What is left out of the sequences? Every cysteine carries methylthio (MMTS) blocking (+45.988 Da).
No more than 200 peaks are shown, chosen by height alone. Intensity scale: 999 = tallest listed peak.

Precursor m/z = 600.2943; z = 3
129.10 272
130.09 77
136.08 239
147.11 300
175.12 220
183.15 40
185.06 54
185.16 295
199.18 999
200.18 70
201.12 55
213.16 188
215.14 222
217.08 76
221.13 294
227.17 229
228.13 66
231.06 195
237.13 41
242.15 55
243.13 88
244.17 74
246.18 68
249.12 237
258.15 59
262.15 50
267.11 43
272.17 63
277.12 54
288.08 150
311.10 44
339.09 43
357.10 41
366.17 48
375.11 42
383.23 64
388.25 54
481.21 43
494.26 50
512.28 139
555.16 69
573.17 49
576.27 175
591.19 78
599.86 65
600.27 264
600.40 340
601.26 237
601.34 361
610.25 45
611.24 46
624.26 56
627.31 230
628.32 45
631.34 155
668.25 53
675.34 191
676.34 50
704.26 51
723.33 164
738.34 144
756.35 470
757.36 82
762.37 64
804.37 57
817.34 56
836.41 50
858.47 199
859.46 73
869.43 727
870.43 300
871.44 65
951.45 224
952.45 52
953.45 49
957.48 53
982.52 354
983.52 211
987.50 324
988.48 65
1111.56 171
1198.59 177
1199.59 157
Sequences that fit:
#1 LIDDGSSEILEDEHVK, probability 99%
PTMs: none | Chemical formula: C76H123N19O31 | Precursor error: -1.2 ppm | Explained intensity: 49% | Bond coverage: 11 of 15 | Measured neutral mass: 1797.861 Da
Peaks accounted for: y1-H2O (129.10) | y1-NH3 (130.09) | y1 (147.11) | a2 (199.18) | a2+i (200.18) | internal-EI-CO (215.14) | internal-SE (217.08) | b2 (227.17) | internal-DD (231.06) | internal-HV (237.13) | internal-EI (243.13) | y2 (246.18) | internal-DDG (288.08) | internal-EHV (366.17) | internal-DDGS (375.11) | y3 (383.23) | y4-H2O (494.26) | y4 (512.28) | y5 (627.31) | y5+i (628.32) | y6-H2O (738.34) | y6 (756.35) | b8 (817.34) | y7 (869.43) | y7+i (870.43) | y7+2i (871.44) | y8 (982.52) | y9 (1111.56) | y10 (1198.59) | y10+i (1199.59)

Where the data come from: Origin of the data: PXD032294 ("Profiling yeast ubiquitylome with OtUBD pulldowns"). The sample analysed here came from Saccharomyces cerevisiae. Recorded for this sample: material: whole cell lysate, affinity pulldown eluate; medium: YPD; time: mid-exponential phase. The peptides result from digestion with trypsin. The experiment used Q Exactive as its mass spectrometer.